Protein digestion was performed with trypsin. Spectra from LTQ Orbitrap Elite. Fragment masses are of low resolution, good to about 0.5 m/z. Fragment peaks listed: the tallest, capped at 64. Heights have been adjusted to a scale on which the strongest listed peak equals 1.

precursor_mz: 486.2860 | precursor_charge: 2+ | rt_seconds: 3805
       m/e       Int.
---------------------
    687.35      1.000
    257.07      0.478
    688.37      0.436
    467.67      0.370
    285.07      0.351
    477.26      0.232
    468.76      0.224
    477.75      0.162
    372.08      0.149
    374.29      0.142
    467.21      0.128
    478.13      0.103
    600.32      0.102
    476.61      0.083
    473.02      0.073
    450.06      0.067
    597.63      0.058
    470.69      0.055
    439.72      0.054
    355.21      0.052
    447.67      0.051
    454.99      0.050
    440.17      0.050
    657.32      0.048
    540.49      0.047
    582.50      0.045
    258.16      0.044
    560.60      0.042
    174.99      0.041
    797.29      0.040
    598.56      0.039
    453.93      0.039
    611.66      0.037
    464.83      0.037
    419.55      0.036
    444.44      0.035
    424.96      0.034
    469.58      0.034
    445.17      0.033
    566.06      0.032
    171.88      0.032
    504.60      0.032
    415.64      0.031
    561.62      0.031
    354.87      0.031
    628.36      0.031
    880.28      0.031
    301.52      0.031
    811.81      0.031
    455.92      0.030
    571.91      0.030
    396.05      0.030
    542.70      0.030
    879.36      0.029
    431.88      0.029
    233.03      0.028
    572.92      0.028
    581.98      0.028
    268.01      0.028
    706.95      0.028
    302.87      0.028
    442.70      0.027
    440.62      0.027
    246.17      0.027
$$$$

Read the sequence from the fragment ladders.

Charge 2+ and m/z 486.2860 put the neutral mass of the precursor at 970.557 Da.

y series (read from the C-terminus; start 19.018, water plus a proton):
y1 174.99: +155.97 = R
y2 246.17: +71.18 = A
y3 374.29: +128.12 = K/Q
y5 600.32: +226.03 = a gap that may be E + P, or L/I + L/I (this step gives no order)
y6 687.35: +87.03 = S
Delta (MH+ - last y): 284.21 = a gap that may be F + H, or H + M(+15.99), or K/Q + R (this step gives no order)

b ladder (N-terminus first), start = proton (1.007):
b2 285.07: +284.06 = a gap that may be F + H, or H + M(+15.99), or K/Q + R (this step gives no order)
b3 372.08: +87.01 = S

The steps fix [gap 284.06]S[gap 226.03](K/Q)AR, where a mass stands for residues that they leave open.

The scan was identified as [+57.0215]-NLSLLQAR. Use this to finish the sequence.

Gap 284.06 -> [+57.0215]-NL (284.148)
Gap 226.03 -> LL (226.168)
Its calculated mass is 970.556 Da, and the precursor gives 970.557.

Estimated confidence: fairly high, 85%
Peak assignments: y1+ = 174.99, y2+ = 246.17, a2+ = 257.07, b2-NH3+ = 268.01, b2+ = 285.07, b3+ = 372.08, y3+ = 374.29, b4-H2O+ = 467.21, precursor-H2O++ = 477.26, y5+ = 600.32, y6+ = 687.35, y6+ isotope = 688.37